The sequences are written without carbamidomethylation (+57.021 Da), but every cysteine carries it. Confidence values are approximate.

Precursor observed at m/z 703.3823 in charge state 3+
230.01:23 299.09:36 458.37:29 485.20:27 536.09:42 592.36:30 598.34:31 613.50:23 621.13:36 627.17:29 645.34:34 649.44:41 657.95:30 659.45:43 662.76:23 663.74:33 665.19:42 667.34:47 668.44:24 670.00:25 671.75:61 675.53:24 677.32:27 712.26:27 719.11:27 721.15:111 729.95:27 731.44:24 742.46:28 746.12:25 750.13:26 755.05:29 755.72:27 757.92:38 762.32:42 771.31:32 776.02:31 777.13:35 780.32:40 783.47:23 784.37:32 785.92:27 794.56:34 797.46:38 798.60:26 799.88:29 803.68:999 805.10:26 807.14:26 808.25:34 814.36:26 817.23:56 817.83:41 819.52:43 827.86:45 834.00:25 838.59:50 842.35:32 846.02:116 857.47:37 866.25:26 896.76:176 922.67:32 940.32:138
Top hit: DNSWPVALKFMGIGAKKVF - 99%
Formula: C100H154N24O24S
Calculated monoisotopic mass: 2107.1289 Da
Error: -1.8 ppm
Bonds covered: 6 of 18
Protein: Homoaconitase, mitochondrial (lys2, Q9UT74)
Residues: 98-116
Measured neutral mass: 2107.125 Da
Stretches of unproven order: D1-N2, P5-M11, G12-I13, A15-F19
Annotated peaks:
| m/z | ion |
|---|---|
| 803.68 | y15++ |
| 896.76 | y16++ |
| 940.32 | y17++ |
| 721.15 | b13-H2O++ |
| 819.52 | y8 |
| 649.44 | y6 |
| 592.36 | y5 |
| 230.01 | b2 |

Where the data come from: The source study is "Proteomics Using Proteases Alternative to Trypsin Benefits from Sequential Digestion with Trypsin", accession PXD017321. Biological source: Schizosaccharomyces pombe OY26. Experimental condition: strain: oy26; material: whole cell lysate; extract: in-gel digest with AspN. The digestion used Asp-N. Tandem mass spectra were obtained on LTQ Orbitrap Elite by means of CID fragmentation. Expect fragment mass errors of up to 0.5 m/z.